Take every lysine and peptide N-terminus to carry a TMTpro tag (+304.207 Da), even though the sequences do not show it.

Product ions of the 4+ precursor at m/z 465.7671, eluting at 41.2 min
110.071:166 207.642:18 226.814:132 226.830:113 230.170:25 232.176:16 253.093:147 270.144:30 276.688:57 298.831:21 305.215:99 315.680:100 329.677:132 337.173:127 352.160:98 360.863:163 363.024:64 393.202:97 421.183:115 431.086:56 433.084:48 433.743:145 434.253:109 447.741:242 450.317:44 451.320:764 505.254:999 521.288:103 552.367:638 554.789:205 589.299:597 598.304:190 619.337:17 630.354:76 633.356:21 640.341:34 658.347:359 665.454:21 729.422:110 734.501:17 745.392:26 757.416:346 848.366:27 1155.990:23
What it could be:
  ESHVHDVSITK, probability 0.99
Precursor error: -0.3 ppm
Protein: Inosine-5'-monophosphate dehydrogenase (guaB, Q6MLD1)
Peak annotations: y1 (451.320); y2 (552.367); y2^2+ (276.688); y3 (665.454); b1 (434.253); b2 (521.288); b3 (658.347); b3^2+ (329.677); b4 (757.416); b5^2+ (447.741); b5^3+ (298.831); b6^2+ (505.254); b6^3+ (337.173); b7^2+ (554.789); b8^2+ (598.304); b3-18 (640.341); b8-18^2+ (589.299); a3 (630.354); a4 (729.422); HD internal (253.093); VHD internal (352.160); immonium H (110.071); tag ion (305.215)

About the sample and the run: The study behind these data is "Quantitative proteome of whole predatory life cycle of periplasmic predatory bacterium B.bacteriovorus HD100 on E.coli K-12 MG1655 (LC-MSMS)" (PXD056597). The sample was sourced from Bdellovibrio bacteriovorus HD100. The sample: strain: HD100 and K-12 MG1655; material: cell pellet; genotype: wild type; medium: Ca/HEPES buffer. Digestion protease: trypsin. Mass spectrometer: Orbitrap Fusion Lumos.